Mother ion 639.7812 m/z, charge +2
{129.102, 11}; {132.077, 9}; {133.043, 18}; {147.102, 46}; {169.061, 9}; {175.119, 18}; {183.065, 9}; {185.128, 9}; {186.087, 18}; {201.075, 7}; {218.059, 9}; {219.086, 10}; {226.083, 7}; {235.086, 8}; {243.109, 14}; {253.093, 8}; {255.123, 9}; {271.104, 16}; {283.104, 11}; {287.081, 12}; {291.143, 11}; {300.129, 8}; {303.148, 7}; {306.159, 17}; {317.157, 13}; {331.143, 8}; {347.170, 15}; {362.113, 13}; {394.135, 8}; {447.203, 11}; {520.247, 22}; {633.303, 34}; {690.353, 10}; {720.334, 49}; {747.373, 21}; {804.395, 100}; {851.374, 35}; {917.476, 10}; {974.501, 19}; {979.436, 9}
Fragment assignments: 175.119 = y1 +R, 306.159 = y2 +M, 633.303 = y5 +PTE, 317.157 = y5++, 720.334 = y6 +S, 851.374 = y7 +M, 979.436 = y8 +Q, 186.087 = b2 +AN, 300.129 = b3 +N, 169.061 = b2-NH3, 283.104 = b3-NH3
Possible sequences:
#1 ANNQMSPTEMR: 0.99
Modified residues: none
Precursor mass error: -1.1 ppm
Matched intensity: 33%
Bonds covered: 7 of 10
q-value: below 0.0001
Protein match: Uncharacterized protein (CHLRE_14g630200v5, A0A2K3CYM6)
Organism: Chlamydomonas reinhardtii
Observed mass: 1277.548 Da
Order taken from the database: A1-N2, P7-E9
Looks chimeric with: GSC(+57.02)GIGGGIGGGSSR (2+), giving 362.113 = b4, 520.247 = y6, 690.353 = y8, 747.373 = y9, 804.395 = y10, 917.476 = y11, 974.501 = y12

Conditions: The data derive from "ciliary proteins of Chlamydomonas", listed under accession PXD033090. This one is from Chlamydomonas reinhardtii. The sample: strain: 21gr (CC-1690, mt+); genotype: wild type; material: cilia. Cleavage enzyme: trypsin. Measured on Q Exactive HF (HCD).